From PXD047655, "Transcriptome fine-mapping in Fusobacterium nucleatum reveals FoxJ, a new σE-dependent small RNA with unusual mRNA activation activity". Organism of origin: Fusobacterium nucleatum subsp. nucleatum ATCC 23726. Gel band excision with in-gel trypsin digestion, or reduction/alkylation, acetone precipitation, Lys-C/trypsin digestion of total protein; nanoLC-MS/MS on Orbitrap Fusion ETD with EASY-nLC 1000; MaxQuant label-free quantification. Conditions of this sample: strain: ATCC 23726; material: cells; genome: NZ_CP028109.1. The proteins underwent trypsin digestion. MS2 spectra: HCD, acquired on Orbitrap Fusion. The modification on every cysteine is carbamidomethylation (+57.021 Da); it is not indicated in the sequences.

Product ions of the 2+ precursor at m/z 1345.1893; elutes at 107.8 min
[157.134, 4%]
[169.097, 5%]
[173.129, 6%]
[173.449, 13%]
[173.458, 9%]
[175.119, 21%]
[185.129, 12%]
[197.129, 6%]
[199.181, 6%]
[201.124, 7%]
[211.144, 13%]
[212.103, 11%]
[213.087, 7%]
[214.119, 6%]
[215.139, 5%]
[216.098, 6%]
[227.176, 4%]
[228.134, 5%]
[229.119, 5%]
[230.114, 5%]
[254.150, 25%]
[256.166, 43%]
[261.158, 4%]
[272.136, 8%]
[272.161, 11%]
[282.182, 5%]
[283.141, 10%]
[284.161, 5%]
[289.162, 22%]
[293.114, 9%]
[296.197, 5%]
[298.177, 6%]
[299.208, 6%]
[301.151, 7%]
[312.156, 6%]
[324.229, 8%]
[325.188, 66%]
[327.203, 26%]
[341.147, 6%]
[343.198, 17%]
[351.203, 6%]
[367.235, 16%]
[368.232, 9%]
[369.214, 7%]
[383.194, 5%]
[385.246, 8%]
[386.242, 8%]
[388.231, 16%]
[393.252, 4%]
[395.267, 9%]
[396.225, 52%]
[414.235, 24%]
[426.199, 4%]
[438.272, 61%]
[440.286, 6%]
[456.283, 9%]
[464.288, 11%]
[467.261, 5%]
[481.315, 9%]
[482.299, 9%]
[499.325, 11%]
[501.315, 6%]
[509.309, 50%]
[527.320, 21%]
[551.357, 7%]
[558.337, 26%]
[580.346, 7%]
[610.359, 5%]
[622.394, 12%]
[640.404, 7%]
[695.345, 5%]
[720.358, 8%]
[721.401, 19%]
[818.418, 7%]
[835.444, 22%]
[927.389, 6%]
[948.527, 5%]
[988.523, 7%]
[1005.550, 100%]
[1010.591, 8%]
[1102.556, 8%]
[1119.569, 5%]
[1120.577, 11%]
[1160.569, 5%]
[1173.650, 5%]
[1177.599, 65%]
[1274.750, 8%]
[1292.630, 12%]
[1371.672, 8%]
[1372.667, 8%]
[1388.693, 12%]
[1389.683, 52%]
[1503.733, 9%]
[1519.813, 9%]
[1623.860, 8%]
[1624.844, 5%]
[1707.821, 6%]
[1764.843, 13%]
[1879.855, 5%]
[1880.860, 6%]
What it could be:
#1 AALASIIATNGGFNPNGN(+0.98)GLNYGLVNR	0.99
Mass error: +0.8 ppm | Matched intensity: 57% | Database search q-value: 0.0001 | Measured neutral mass: 2688.364 Da | Order taken from the database: A1-L3, A8-N14, P15-N16
Fragment matches:
ion	m/z
y9	1005.550
y11	1177.599
b5-H2O	396.225
b6-H2O	509.309
b3	256.166
b4	327.203
y5	558.337
LAS-H2O internal	254.150
b5	414.235
y2	289.162
y7	835.444
b6	527.320
y1	175.119
y6	721.401
ALAS internal	343.198
y3	388.231
y13	1388.693
b7-H2O	622.394
AL internal	185.129
a6	499.325
NP internal	212.103
y10	1120.577
LAS internal	272.161
y13-NH3 isotope	1372.667
LASI internal	385.246
a5	386.242
y2-NH3	272.136
y13-NH3	1371.672
SI internal	201.124
b7	640.404
y9-NH3	988.523
y7-NH3	818.418
a4	299.208
VN internal	214.119
II-CO internal	199.181
y4	501.315
TN internal	216.098
SI-CO internal	173.129
LN internal	228.134
y8	948.527
y11-NH3	1160.569
AL-CO internal	157.134
II internal	227.176